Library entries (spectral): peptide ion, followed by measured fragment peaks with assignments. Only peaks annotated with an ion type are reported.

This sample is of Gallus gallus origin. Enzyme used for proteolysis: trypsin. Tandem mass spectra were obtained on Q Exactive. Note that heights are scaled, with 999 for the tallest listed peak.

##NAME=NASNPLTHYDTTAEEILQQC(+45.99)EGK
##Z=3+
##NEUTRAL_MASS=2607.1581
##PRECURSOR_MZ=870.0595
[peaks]
mz 851.377 intensity 999 "y7"
mz 738.289 intensity 522 "y6"
mz 964.461 intensity 429 "y8"
mz 482.174 intensity 420 "y4"
mz 610.232 intensity 402 "y5"
mz 721.267 intensity 394 "y6-17"
mz 204.134 intensity 378 "y2"
mz 1111.510 intensity 355 "y19(2+)"
mz 1093.500 intensity 317 "y9"
mz 593.207 intensity 253 "y5-17"
mz 1222.539 intensity 249 "y10"
mz 102.055 intensity 217 "imm E"
mz 649.292 intensity 215 "b12-18(2+)"
mz 110.072 intensity 205 "imm H"
mz 255.108 intensity 201 "b3-18"
mz 369.152 intensity 191 "b4-18"
mz 147.113 intensity 149 "y1"
mz 315.165 intensity 144 "y3-18"
mz 136.076 intensity 142 "imm Y"
mz 1113.492 intensity 134 "b10"
mz 330.131 intensity 130 "int AEE"
mz 1129.507 intensity 129 "b20-18(2+)"
Reliability: 0.99

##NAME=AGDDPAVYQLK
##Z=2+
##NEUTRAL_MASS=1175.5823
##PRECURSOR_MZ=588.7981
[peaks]
mz 818.469 intensity 999 "y7"
mz 551.318 intensity 591 "y4"
mz 147.110 intensity 563 "y1"
mz 136.076 intensity 544 "imm Y"
mz 721.424 intensity 380 "y6"
mz 260.197 intensity 314 "y2"
mz 359.120 intensity 313 "b4"
mz 650.381 intensity 306 "y5"
mz 268.165 intensity 236 "int PAV"
mz 388.257 intensity 195 "y3"
mz 559.288 intensity 140 "int PAVYQ"
mz 371.230 intensity 136 "y3-17"
mz 672.367 intensity 116 "int PAVYQL"
mz 284.125 intensity 108 "int DPA"
mz 391.197 intensity 90 "int VYQ"
Reliability: 0.99

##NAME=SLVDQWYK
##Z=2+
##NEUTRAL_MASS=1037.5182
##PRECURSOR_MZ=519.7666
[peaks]
mz 173.128 intensity 999 "a2"
mz 201.124 intensity 273 "b2"
mz 838.409 intensity 201 "y6"
mz 147.113 intensity 180 "y1"
mz 739.341 intensity 174 "y5"
mz 136.076 intensity 152 "imm Y"
mz 101.071 intensity 121 "imm Q"
mz 310.176 intensity 119 "y2"
mz 159.090 intensity 115 "imm W"
mz 130.085 intensity 110 "y1-17"
mz 496.256 intensity 84 "y3"
mz 529.240 intensity 57 "int VDQW"
mz 624.316 intensity 55 "y4"
mz 607.290 intensity 49 "y4-17"
Reliability: 0.99

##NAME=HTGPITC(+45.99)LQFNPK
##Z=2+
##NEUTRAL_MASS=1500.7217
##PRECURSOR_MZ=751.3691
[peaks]
mz 110.072 intensity 999 "imm H"
mz 244.162 intensity 515 "y2"
mz 239.114 intensity 461 "b2"
mz 1263.622 intensity 245 "y11"
mz 742.372 intensity 227 "parent-18(2+)"
mz 120.081 intensity 205 "imm F"
mz 147.113 intensity 197 "y1"
mz 996.458 intensity 158 "y8"
mz 211.122 intensity 149 "a2"
mz 1364.665 intensity 122 "y12"
mz 358.208 intensity 92 "y3"
mz 1258.561 intensity 89 "b11"
mz 1240.554 intensity 84 "b11-18"
mz 979.441 intensity 79 "b9-18"
mz 1206.596 intensity 77 "y10"
mz 756.312 intensity 76 "b7"
mz 895.416 intensity 71 "y7"
mz 1144.522 intensity 62 "b10"
mz 633.338 intensity 62 "y5"
mz 869.396 intensity 58 "b8"
mz 851.382 intensity 46 "b8-18"
mz 242.150 intensity 45 "int LQ"
mz 221.104 intensity 38 "b2-18"
Reliability: 0.99

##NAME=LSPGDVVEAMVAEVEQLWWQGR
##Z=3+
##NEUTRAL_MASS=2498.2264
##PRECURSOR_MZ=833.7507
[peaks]
mz 732.357 intensity 999 "y5"
mz 546.279 intensity 715 "y4"
mz 1102.543 intensity 458 "y8"
mz 845.441 intensity 368 "y6"
mz 973.500 intensity 317 "y7"
mz 159.091 intensity 314 "imm W"
mz 232.141 intensity 295 "y2"
mz 104.053 intensity 204 "imm M"
mz 1201.611 intensity 176 "y9"
mz 102.056 intensity 175 "imm E"
mz 270.108 intensity 169 "int PGD"
mz 1401.687 intensity 165 "y11"
mz 369.175 intensity 159 "int PGDV"
mz 999.478 intensity 147 "b10"
mz 229.117 intensity 143 "int VE"
mz 868.441 intensity 137 "b9"
mz 597.288 intensity 136 "int PGDVVE"
mz 468.246 intensity 134 "int PGDVV"
mz 300.154 intensity 131 "int VEA"
mz 175.119 intensity 119 "y1"
mz 1330.652 intensity 116 "y10"
mz 357.179 intensity 109 "int VEQ"
mz 956.475 intensity 108 "y7-17"
mz 1298.625 intensity 100 "b13"
mz 1085.518 intensity 73 "y8-17"
mz 529.253 intensity 68 "y4-17"
mz 569.295 intensity 64 "b6"
mz 797.401 intensity 58 "b8"
mz 431.198 intensity 47 "int VEAM"
Reliability: 0.99

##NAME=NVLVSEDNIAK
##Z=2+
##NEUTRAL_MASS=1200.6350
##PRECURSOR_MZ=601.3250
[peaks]
mz 186.124 intensity 999 "a2"
mz 214.119 intensity 532 "b2"
mz 776.379 intensity 341 "y7"
mz 988.531 intensity 315 "y9"
mz 875.448 intensity 296 "y8"
mz 327.201 intensity 249 "b3"
mz 218.150 intensity 61 "y2"
mz 689.347 intensity 50 "y6"
mz 102.056 intensity 42 "imm E"
mz 230.077 intensity 25 "int DN"
mz 343.161 intensity 25 "int DNI"
Reliability: 0.99